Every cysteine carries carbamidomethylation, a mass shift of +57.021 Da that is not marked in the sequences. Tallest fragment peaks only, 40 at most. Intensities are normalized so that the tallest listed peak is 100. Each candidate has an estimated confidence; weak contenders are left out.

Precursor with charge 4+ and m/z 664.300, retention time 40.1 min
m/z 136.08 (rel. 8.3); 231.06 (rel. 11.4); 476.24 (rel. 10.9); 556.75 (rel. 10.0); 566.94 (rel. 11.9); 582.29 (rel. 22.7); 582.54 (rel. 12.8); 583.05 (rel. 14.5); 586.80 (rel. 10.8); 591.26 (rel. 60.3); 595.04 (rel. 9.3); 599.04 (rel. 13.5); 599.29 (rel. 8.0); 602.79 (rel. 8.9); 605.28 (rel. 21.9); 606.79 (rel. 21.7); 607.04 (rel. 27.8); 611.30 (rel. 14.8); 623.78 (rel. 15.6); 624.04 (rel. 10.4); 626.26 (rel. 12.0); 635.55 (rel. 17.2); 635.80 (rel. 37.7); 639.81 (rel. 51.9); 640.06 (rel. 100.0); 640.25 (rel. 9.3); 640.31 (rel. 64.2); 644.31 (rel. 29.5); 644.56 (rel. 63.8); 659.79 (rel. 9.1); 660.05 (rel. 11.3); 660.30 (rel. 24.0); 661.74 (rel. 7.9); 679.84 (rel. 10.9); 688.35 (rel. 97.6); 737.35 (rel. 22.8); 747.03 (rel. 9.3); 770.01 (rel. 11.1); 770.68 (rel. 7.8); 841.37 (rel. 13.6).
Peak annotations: {"y9++": 611.30, "y11++": 688.35, "y13+++": 566.94, "y14+++": 605.28, "y19++++": 606.79, "y20++++": 635.55, "b2": 231.06, "b7": 841.37, "b9++": 556.75, "b10++": 640.25, "y9-NH3++": 602.79, "y11-NH3++": 679.84, "b10-H3PO4++": 591.26, "precursor-H3PO4++++": 639.81, "precursor-H2O++++": 659.79, "precursor-NH3++++": 660.05, "imm. Y": 136.08, "y19++++ isotope": 607.04, "y20++++ isotope": 635.80, "precursor-H3PO4++++ isotope": 640.06, "precursor-H3PO4++++ 2nd isotope": 640.31, "precursor-NH3++++ isotope": 660.30}
Best hit: DDVPREEDRS(+79.97)PGYIQGRERHY
Conf.: fairly confident
Modifications: phosphorylation on S10; Molecular formula: C108H165N36O41P; Matched intensity: 69%; Cleavages seen: 7 of 20; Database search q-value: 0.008; Protein's organism: Trichoplusia ni; Measured neutral mass: 2653.171 Da

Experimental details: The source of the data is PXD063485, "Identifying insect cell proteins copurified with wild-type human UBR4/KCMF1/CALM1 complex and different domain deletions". The sample material stems from Trichoplusia ni. enzyme=Asp-N. Setup: Orbitrap Exploris 480, HCD.